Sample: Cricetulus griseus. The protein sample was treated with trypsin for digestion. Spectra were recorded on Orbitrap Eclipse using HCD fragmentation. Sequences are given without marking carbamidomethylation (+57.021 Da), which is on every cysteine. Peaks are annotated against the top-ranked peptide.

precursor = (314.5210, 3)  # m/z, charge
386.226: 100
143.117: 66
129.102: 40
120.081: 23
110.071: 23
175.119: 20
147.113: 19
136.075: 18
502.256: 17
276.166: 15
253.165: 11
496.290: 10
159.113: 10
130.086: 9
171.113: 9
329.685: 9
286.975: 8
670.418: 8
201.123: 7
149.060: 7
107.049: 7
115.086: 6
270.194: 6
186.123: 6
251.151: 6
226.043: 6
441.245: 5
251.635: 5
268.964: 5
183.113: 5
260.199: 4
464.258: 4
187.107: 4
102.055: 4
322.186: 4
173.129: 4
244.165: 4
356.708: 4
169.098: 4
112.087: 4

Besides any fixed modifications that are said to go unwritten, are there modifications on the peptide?
No reportable modification.

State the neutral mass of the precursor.
940.541 Da, obtained as 3 × (m/z − 1.00728).

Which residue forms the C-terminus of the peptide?
R = arginine.

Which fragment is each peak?
102.055 (immonium E), 112.087 (immonium R-NH3), 143.117 (a2), 171.113 (b2), 175.119 (y1), 251.635 (y4++), 270.194 (int. LR), 276.166 (y2), 329.685 (y5++), 386.226 (y6++), 496.290 (int. LRPE)

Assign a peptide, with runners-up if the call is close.
GLLRPETR - confident

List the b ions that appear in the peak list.
b2.

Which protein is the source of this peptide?
TBC1 domain family member 20 (I79_020027, G3I8Z3), residues 499 to 506; the same sequence is also encoded elsewhere (other genes: 1).

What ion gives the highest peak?
The ion y6++ gives the peak at m/z 386.226; it corresponds to the last 6 residues (LRPETR), charge 2+.